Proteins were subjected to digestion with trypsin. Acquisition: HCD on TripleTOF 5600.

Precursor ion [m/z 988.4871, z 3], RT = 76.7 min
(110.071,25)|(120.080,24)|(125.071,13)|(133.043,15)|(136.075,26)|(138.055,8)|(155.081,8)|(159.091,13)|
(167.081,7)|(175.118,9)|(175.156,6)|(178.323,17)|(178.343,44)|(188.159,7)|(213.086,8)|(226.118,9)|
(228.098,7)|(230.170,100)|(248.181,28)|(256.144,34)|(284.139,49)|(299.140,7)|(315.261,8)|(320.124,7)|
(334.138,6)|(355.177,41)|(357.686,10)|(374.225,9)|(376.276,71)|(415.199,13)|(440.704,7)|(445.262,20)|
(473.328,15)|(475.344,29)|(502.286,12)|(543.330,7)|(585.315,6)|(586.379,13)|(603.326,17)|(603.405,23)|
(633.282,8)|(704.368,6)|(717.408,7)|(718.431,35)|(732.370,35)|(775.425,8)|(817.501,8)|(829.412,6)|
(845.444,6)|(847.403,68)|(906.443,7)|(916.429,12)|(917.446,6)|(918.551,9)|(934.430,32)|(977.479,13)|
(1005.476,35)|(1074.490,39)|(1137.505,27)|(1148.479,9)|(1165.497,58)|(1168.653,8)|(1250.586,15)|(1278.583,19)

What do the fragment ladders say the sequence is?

The precursor ion at m/z 988.4871 carries charge 3+, so its neutral mass is 2962.439 Da.

y ions: C-terminus first, starting mass water plus a proton (19.018):
y1 376.276: +357.258 = K(+229.16)
y2 475.344: +99.068 = V
y3 603.405: +128.061 = Q
y4 718.431: +115.026 = D
y5 817.501: +99.070 = V
y6 918.551: +101.050 = T
y8 1168.653: +250.102 = a gap, perhaps S + Y
Beyond the last y ion, up to the whole peptide (MH+): 1794.79 = a gap of unknown composition

b ladder from the N-terminus, baseline proton = 1.007:
b2 374.225: +373.218 = a gap, perhaps G + S, after taking off the terminal +229.16
b3 445.262: +71.037 = A
b4 502.286: +57.024 = G
b5 603.326: +101.040 = T
b6 732.370: +129.044 = E
b7 847.403: +115.033 = D
b8 934.430: +87.027 = S
b9 1005.476: +71.046 = A
b10 1165.497: +160.021 = C(+57.02)
b11 1278.583: +113.086 = L/I

b 1278.583 plus y 1168.653 differs from the neutral mass plus two protons by 517.22 = a gap of unknown composition

So far the sequence reads <gap 373.218>AGTEDSAC[Carbamidomethyl]L<gap 517.22><gap 250.102>TVDQVK[TMT6plex], with masses in place of the unread parts. L = Leu or Ile.

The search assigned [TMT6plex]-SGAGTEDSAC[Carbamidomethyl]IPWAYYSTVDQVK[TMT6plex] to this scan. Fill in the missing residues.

[TMT6plex]-SG weighs 373.216, for the gap of 373.218.
PWAY weighs 517.233, for the gap of 517.22.
YS weighs 250.095, for the gap of 250.102.
The whole peptide comes to 2962.442 Da, against 2962.439 measured.

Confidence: near certain, 99%
Interpreted peaks: 133.043 imm. C(cam), 136.075 imm. Y, 159.091 imm. W, 230.170 whole tag, 256.144 int(PW-CO), 284.139 int(PW), 355.177 int(PWA), 374.225 b2+, 376.276 y1+, 445.262 b3+, 475.344 y2+, 502.286 b4+, 585.315 b5-H2O+, 586.379 y3-NH3+, 603.326 b5+, 603.405 y3+, 718.431 y4+, 732.370 b6+, 817.501 y5+, 847.403 b7+, 906.443 a8+, 916.429 b8-H2O+, 918.551 y6+, 934.430 b8+, 977.479 a9+, 1005.476 b9+, 1137.505 a10+, 1165.497 b10+, 1168.653 y8+, 1250.586 a11+, 1278.583 b11+